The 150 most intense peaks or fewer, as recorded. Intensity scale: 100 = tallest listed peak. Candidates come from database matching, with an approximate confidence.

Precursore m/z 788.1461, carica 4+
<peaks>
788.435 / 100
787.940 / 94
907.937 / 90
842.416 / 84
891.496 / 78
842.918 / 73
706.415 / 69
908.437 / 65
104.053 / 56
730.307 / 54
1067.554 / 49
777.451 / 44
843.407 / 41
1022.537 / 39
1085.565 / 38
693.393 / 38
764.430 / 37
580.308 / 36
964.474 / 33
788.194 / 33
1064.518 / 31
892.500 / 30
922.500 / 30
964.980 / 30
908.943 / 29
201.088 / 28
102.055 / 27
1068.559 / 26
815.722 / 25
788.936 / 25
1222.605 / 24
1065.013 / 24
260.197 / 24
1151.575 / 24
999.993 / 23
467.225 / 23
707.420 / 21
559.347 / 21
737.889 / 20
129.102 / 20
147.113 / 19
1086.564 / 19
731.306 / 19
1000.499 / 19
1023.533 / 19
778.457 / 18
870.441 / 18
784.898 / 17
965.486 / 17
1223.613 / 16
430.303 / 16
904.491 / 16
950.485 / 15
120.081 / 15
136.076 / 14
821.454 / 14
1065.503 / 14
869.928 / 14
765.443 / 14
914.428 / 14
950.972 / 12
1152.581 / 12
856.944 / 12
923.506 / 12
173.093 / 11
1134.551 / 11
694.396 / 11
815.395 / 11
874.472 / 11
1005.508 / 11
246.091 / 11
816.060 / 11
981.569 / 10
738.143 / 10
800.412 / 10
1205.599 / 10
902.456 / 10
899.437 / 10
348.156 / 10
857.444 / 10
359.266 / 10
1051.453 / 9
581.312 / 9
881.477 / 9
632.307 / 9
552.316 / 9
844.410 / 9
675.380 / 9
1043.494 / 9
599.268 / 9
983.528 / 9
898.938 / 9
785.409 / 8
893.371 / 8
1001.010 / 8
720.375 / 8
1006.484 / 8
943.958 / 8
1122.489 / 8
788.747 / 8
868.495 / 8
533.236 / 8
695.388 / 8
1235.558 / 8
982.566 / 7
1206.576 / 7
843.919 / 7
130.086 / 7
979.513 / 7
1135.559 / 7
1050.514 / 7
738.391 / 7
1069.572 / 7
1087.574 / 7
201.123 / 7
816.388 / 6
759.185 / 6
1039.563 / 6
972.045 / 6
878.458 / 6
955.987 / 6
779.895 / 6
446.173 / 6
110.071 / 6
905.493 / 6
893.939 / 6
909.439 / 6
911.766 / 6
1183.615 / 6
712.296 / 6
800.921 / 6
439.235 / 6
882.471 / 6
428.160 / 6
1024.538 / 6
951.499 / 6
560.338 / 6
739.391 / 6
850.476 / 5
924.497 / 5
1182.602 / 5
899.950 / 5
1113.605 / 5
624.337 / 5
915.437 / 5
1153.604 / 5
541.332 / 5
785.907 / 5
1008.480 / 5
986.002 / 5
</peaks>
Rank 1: SLEHILAGTYPKEEDMIAEMNAFEAVLK
P(correct): 99%
Mods: none
Formula: C140H221N33O45S2
Theoretical neutral mass: 3148.5461 Da
Precursor error: +2.9 ppm
Share of listed intensity explained: 70%
Cleavages seen: 23 of 27
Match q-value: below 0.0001
Species: Cellulophaga lytica
Order not shown by the fragments: S1-L2, E3-H4, P11-E13
Fragment annotation: 102.055 (imm(E)), 104.053 (imm(M)), 110.071 (imm(H)), 120.081 (imm(F)), 129.102 (y1-H2O), 130.086 (y1-NH3), 136.076 (imm(Y)), 147.113 (y1), 173.093 (internal-AE-CO), 201.088 (internal-AE), 201.123 (b2), 246.091 (internal-MN), 260.197 (y2), 348.156 (internal-AFE), 359.266 (y3), 430.303 (y4), 446.173 (internal-AEMN), 467.225 (b4), 541.332 (y5-H2O), 552.316 (a5), 559.347 (y5), 580.308 (b5), 581.312 (b5 iso1), 599.268 (internal-PKEED), 675.380 (b6-H2O), 693.393 (b6), 694.396 (b6 iso1), 706.415 (y6), 707.420 (y6 iso1), 720.375 (b13++), 730.307 (internal-PKEEDM), 731.306 (internal-PKEEDM iso1), 764.430 (b7), 777.451 (y7), 778.457 (y7 iso1), 784.898 (b14++), 815.395 (b22+++), 815.722 (b22+++ iso1), 816.060 (b22+++ iso2), 816.388 (b22+++ iso3), 821.454 (b8), 842.416 (b15++), 842.918 (b15++ iso1), 874.472 (y8-NH3), 891.496 (y8), 892.500 (y8 iso1), 898.938 (b16-H2O++), 899.437 (b16-H2O++ iso1), 904.491 (b9-H2O), 905.493 (b9-H2O iso1), 907.937 (b16++), 908.437 (b16++ iso1), 908.943 (b16++ iso2), 909.439 (b16++ iso3), 922.500 (b9), 923.506 (b9 iso1), 964.474 (b17++), 964.980 (b17++ iso1), 965.486 (b17++ iso2), 999.993 (b18++), 1000.499 (b18++ iso1), 1001.010 (b18++ iso2), 1005.508 (y9-NH3), 1022.537 (y9), 1023.533 (y9 iso1), 1024.538 (y9 iso2), 1064.518 (b19++), 1065.013 (b19++ iso1), 1067.554 (b10-H2O), 1068.559 (b10-H2O iso1), 1069.572 (b10-H2O iso2), 1085.565 (b10), 1086.564 (b10 iso1), 1087.574 (b10 iso2), 1134.551 (y10-NH3), 1135.559 (y10-NH3 iso1), 1151.575 (y10), 1152.581 (y10 iso1), 1205.599 (y11-NH3), 1222.605 (y11), 1223.613 (y11 iso1)

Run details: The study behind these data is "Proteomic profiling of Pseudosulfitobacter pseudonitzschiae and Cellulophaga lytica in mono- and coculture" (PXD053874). Organisms in this study: Cellulophaga lytica and Pseudosulfitobacter pseudonitzschiae. Sample conditions: material: cells from agar colonies; medium: RMAR agar (1.2% agar). Enzymatic digestion was performed using trypsin. The measurements used Orbitrap Exploris 480 as the mass spectrometer and HCD for fragmentation.